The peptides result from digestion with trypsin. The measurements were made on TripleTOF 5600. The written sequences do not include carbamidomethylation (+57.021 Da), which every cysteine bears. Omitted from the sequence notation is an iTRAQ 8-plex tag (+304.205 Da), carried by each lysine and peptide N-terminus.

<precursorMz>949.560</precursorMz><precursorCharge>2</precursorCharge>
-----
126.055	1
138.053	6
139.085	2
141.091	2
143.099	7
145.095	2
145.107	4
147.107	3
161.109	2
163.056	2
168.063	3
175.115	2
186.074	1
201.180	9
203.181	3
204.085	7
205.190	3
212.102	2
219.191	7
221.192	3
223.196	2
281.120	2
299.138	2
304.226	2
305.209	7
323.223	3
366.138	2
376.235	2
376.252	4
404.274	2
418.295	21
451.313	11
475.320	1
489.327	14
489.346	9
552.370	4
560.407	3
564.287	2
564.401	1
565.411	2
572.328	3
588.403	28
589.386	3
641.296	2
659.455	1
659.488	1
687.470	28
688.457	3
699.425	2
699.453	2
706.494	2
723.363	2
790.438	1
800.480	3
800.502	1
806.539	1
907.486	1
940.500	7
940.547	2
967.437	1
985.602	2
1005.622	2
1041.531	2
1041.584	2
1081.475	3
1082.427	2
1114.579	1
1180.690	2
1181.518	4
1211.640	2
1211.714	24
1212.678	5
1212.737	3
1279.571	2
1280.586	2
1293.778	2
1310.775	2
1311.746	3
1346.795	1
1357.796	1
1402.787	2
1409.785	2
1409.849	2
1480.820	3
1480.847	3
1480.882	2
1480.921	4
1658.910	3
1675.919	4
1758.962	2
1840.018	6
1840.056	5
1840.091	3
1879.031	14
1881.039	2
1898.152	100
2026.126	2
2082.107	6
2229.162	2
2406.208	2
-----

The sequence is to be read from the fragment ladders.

The precursor's neutral mass is 1897.105 Da, given m/z 949.560 and charge 2+.

In the y series, reading runs from the C-terminus and begins at water plus a proton (19.018):
y1 451.313: +432.295 = K(+304.21)
y2 552.370: +101.057 = T
y3 699.425: +147.055 = F
y4 800.480: +101.055 = T
y? 1310.775: +510.295 = a gap that this step does not resolve
y? 1409.849: +99.074 = V
y? 1480.882: +71.033 = A
From the last y ion to the whole peptide (MH+): 417.23 = L/I with the terminal +304.21

The b ladder begins at 1.007 (a proton) and is read from the N-terminus:
b1 418.295: +417.288 = L/I with the terminal +304.21
b2 489.327: +71.032 = A
b3 588.403: +99.076 = V
b4 687.470: +99.067 = V
b? 985.602: +298.132 = a gap that this step does not resolve
b? 1346.795: +361.193 = a gap that this step does not resolve
Final b -> MH+ less water: 533.31 = a gap that this step does not resolve

b 985.602 plus y 800.480 differs from the neutral mass plus two protons by 113.04 = L/I

Partial sequence: LAVV(298.132 Da)LTFTK. Any L could be I.

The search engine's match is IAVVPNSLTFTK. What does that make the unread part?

298.132 Da is PNS, whose residues add up to 298.128.
Peptide mass: 1897.150 Da (calculated).

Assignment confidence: 99%
Fragment assignments:
  299.138 internal-PNS
  418.295 b1
  451.313 y1
  489.327 b2
  552.370 y2
  560.407 a3
  588.403 b3
  687.470 b4
  699.425 y3
  800.480 y4
  985.602 b7
  1211.714 y8
  1310.775 y9
  1346.795 b10
  1409.849 y10
  1480.882 y11
  1898.152 precursor